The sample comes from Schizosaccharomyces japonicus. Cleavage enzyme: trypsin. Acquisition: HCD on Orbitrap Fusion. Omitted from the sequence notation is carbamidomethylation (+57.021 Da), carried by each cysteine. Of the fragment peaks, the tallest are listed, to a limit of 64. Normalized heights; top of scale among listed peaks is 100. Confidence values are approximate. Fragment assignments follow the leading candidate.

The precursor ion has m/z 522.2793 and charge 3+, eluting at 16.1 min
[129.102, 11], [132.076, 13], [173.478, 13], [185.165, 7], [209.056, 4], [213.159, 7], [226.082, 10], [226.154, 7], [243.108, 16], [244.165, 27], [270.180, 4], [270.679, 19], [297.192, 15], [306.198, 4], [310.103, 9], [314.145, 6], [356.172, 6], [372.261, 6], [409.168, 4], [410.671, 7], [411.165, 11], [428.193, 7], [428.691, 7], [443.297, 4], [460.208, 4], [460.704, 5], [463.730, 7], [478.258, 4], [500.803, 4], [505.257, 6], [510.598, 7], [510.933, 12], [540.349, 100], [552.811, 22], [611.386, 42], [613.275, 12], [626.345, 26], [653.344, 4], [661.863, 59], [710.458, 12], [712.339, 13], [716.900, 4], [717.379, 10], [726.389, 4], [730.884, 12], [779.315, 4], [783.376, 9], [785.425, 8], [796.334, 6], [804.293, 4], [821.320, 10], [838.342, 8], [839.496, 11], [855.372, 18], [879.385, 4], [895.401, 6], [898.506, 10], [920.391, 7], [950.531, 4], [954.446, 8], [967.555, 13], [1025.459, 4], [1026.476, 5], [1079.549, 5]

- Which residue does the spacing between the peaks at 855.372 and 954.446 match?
  Observed difference: 99.074. Matching residue: valine (V). Residue mass: 99.068.

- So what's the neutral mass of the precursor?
  Take the m/z, subtract 1.00728, multiply what remains by 3, and you get 1563.816 Da.

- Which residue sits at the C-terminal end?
  K, that is, lysine.

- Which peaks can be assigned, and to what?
  244.165 y2 +PK
372.261 y3 +K
443.297 y4 +A
540.349 y5 +P
270.679 y5^2
611.386 y6 +A
306.198 y6^2
710.458 y7 +V
839.496 y8 +E
967.555 y9 +Q
552.811 y10^2 +H
626.345 y11^2 +F
661.863 y12^2 +A
243.108 b2 +NQ
314.145 b3 +A
855.372 b7
428.193 b7^2
954.446 b8 +V
129.102 y1-18
226.154 y2-18
950.531 y9-17
653.344 y12-17^2
717.379 y13-17^2
226.082 b2-17
838.342 b7-17
297.192 internal-PAK
356.172 internal-AFH
428.691 b7^2 13C

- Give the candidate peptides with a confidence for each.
  NQAFHQEVAPAKPK
Match confidence: 0.99
Not ruled out: none

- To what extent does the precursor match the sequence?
  m/z calculated: 522.2792. Resulting error: +0.2 ppm.

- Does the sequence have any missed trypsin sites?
  None.

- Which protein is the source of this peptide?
  Transaltion initiation factor (sce3, B6K480), residues 271 to 284.